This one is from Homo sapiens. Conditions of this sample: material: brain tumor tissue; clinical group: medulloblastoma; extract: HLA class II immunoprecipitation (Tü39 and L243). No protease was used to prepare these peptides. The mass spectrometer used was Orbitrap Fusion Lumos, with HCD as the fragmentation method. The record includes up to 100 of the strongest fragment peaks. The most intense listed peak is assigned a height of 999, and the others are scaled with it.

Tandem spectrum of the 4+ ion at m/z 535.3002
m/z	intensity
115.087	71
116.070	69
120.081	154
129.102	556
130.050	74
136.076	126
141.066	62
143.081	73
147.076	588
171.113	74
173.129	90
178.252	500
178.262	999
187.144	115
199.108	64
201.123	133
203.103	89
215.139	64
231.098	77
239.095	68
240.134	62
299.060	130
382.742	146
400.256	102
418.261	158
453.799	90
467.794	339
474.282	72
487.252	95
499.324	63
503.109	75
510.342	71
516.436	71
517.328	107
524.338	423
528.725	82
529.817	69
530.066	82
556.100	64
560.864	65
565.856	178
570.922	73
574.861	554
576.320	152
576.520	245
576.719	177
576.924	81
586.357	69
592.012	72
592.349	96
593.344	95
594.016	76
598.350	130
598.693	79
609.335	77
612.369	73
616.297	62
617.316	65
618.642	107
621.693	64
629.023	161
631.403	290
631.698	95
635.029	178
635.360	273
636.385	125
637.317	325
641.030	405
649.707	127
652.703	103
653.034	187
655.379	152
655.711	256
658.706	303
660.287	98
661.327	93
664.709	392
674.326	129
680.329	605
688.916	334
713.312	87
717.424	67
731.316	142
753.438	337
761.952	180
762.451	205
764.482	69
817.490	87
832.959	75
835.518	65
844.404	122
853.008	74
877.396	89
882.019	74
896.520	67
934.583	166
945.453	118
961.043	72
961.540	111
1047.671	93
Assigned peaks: 147.076 (y2); 173.129 (a2); 201.123 (b2); 382.742 (b7^2); 400.256 (b4); 418.261 (b8^2); 467.794 (b9^2); 499.324 (b5); 524.338 (b10^2); 565.856 (b11-H2O^2); 574.861 (b11^2); 616.297 (y7-NH3); 631.403 (b12^2); 636.385 (b6); 641.030 (b18^3); 664.709 (b19^3); 688.916 (b13^2); 753.438 (b14^2); 764.482 (b7); 817.490 (b15^2); 835.518 (b8); 877.396 (y9); 896.520 (b17^2); 934.583 (b9); 961.043 (b18^2); 961.540 (b18^2 isotope); 1047.671 (b10)
Assignment: LSKAVHKAVLTIDEKGTEAAG - 0.99
Elemental formula: C93H160N26O31
Calculated mass: 2137.1743 Da
Precursor mass error: -1.2 ppm
Share of listed intensity explained: 35%
Protein match: Alpha-1-antitrypsin (SERPINA1, P01009)
Location: 353-373
Protein's organism: Homo sapiens
Order not shown by the fragments: L1-S2, K3-A4, G16-T17, A20-G21